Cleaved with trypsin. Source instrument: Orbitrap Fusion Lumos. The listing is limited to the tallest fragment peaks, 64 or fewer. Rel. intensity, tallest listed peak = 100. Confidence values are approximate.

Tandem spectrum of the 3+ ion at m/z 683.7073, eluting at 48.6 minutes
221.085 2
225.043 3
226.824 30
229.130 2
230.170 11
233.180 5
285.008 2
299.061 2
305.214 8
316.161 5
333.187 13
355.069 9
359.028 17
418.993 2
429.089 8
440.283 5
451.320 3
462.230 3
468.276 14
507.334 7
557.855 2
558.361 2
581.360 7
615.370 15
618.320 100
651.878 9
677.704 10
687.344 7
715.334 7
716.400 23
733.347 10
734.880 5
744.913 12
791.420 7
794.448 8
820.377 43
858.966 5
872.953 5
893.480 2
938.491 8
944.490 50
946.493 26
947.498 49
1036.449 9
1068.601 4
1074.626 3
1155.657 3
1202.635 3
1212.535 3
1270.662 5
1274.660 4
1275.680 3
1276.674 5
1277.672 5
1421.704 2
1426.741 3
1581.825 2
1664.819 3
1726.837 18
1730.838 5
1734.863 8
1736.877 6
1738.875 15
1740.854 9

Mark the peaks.
333.187: y3 +SAR, 462.230: y4 +E, 618.320: y6 +GV, 733.347: y7 +N[Deamidated], 820.377: y8 +S, 1036.449: y10 +TD, 734.880: y11^2 +K[TMTpro], 1581.825: y12 +L, 791.420: y12^2, 468.276: b1 +[TMTpro]-Y, 581.360: b2 +L, 507.334: b3^2 +K[TMTpro], 557.855: b4^2 +T, 615.370: b5^2 +D, 716.400: b7^2 +SN[Deamidated], 744.913: b8^2 +G, 794.448: b9^2 +V, 858.966: b10^2 +E, 229.130: y2-17, 316.161: y3-17, 715.334: y7-18, 893.480: b11-18^2, 440.283: a1, 677.704: prec-18^3, 305.214: cleaved tag, 558.361: b4^2 isotope

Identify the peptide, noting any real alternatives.
#1 [TMTpro]-YLK[TMTpro]TDSN[Deamidated]GVESAR - 0.99

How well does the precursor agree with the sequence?
We calculate m/z 683.7085, so the error is -1.7 ppm.

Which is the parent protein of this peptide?
YdiY protein (ydiY, Q6MRC5), residues 67 to 79.

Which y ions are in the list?
y3, y4, y6, y7, y8, y10, y11 and y12.